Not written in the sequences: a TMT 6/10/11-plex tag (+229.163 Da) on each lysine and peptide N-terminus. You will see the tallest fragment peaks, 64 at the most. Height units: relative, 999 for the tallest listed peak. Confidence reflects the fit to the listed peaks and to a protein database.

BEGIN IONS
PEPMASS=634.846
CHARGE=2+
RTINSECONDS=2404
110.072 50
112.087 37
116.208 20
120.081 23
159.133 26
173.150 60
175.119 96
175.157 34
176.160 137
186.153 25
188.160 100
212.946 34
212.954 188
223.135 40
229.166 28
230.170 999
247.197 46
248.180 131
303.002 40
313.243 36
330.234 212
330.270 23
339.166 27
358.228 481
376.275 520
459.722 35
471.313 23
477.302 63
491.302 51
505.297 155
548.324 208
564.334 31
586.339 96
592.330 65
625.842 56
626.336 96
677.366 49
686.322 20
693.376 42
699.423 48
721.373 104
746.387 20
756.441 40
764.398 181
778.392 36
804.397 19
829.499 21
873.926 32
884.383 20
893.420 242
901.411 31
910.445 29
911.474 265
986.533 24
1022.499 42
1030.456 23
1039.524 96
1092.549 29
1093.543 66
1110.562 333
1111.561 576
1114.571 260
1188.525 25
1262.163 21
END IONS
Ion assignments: 120.081: immonium F; 230.170: intact tag; 330.234: a1; 358.228: b1; 376.275: y1; 477.302: a2; 491.302: y2; 505.297: b2; 548.324: y3; 564.334: a3; 592.330: b3; 625.842: prec-H2O²⁺; 626.336: prec-NH3²⁺; 677.366: y4; 693.376: a4; 721.373: b4; 746.387: y5-H2O; 764.398: y5; 778.392: b5; 893.420: b6; 911.474: y6
Call: QFSEGDK
Assignment confidence: 0.99
Chemical formula: C50[13C]8H91N11[15N]2O18
Matched intensity: 56%
Cleavages seen: 6 of 6
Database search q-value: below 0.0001
Protein match: Phosphoglucomutase-1 (PGM1, F6X8Q2)
Position in protein: 458-464
Protein's organism: Equus caballus

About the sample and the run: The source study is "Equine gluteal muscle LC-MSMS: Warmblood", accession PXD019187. Derived from Equus caballus. Sample conditions: strain: Warmblood; material: gluteus medius muscle; mixed groups: myofibrillar myopathy and control horses in one TMT10 set; extract: RIPA buffer protein extract, tryptic peptides. Digestion was done with trypsin. The spectra were recorded on Q Exactive HF.